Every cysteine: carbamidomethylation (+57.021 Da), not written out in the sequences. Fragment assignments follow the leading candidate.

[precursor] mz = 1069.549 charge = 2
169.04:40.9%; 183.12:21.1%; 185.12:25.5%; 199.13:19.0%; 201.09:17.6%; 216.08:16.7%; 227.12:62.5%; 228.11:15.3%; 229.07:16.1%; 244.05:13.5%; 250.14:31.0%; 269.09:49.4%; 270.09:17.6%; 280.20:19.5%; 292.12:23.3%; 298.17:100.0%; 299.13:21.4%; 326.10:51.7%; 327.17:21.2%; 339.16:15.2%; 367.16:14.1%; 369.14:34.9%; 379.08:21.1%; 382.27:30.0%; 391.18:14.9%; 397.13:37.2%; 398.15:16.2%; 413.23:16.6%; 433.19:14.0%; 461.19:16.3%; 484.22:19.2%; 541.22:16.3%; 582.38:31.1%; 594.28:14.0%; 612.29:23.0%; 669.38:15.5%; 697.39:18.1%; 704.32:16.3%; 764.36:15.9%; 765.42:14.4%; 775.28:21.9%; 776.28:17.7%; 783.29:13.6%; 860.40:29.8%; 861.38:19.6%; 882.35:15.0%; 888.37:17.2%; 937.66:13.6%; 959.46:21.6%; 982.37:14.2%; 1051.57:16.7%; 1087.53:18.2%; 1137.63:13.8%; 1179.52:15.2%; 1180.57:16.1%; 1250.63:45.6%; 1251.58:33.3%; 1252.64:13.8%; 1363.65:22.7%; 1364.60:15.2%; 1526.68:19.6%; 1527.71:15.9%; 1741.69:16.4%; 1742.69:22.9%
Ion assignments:
m/z 269.09: y2 +K[Label:13C(6)15N(2)]N
m/z 382.27: y3 +L
m/z 582.38: y5 +SI
m/z 697.39: y6 +D
m/z 860.40: y7 +Y
m/z 959.46: y8 +V
m/z 1087.53: y9 +Q
m/z 1250.63: y10 +Y
m/z 1363.65: y11 +I
m/z 1526.68: y12 +Y
m/z 764.36: y12²⁺
m/z 1741.69: y14 +SQ
m/z 169.04: b2 +AP
m/z 298.17: b3 +E
m/z 397.13: b4 +V
m/z 484.22: b5 +S
m/z 612.29: b6 +Q
m/z 775.28: b7 +Y
m/z 888.37: b8 +I
m/z 1051.57: b9 +Y
m/z 1179.52: b10 +Q
m/z 280.20: b3-H2O
m/z 379.08: b4-H2O
m/z 594.28: b6-H2O
m/z 369.14: a4
m/z 861.38: y7 M+1
m/z 1251.58: y10 M+1
m/z 1364.60: y11 M+1
m/z 1527.71: y12 M+1
Ranking:
* APEVSQYIYQVYDSILK[Label:13C(6)15N(2)]N [near certain, 99%]
Intensity explained: 53%; Protein: AP-2 complex subunit beta (AP2B1, P63010); Position in protein: 920-937; Precursor neutral mass: 2137.083 Da

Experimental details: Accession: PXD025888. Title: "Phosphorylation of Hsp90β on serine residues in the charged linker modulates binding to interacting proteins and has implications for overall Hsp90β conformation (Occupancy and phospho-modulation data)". The biological source of the sample is Homo sapiens. MS instrument: Orbitrap Fusion. Fragment masses are of low resolution, good to about 0.5 m/z.